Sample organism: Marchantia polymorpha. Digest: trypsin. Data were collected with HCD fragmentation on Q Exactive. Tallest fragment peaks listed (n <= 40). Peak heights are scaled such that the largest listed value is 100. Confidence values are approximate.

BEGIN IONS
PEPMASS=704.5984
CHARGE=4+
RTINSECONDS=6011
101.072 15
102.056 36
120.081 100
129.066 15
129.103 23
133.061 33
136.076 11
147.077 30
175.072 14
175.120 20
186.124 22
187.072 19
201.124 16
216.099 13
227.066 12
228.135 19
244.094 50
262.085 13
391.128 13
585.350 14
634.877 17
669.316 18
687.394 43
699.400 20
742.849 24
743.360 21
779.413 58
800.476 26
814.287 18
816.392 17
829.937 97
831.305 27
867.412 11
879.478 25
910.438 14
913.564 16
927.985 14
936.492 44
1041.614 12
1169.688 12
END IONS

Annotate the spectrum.
175.120 is y1 +R | 687.394 is y6 | 800.476 is y7 +L | 913.564 is y8 +L | 1041.614 is y9 +Q | 1169.688 is y10 +Q | 585.350 is y10^2+ | 634.877 is y11^2+ +V | 699.400 is y12^2+ +E | 779.413 is y13^2+ +C(cam) | 829.937 is y14^2+ +T | 879.478 is y15^2+ +V | 936.492 is y16^2+ +N | 244.094 is b2 +DQ | 831.305 is b8 | 927.985 is y16-NH3^2+ | 227.066 is b2-NH3 | 814.287 is b8-NH3 | 216.099 is a2 | 129.066 is int AG | 187.072 is int GE | 201.124 is int VT | 228.135 is int IN | 262.085 is int TC(cam) | 391.128 is int TC(cam)E | 101.072 is imm. Q | 102.056 is imm. E

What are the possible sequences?
DQNSAGEEINVTC(cam)EVQQLLGNNKVR, 99%

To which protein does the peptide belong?
ATP synthase subunit beta, chloroplastic (atpB, P06284), residues 49 to 73.

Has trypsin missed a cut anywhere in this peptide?
Missed sites: 1, after K23.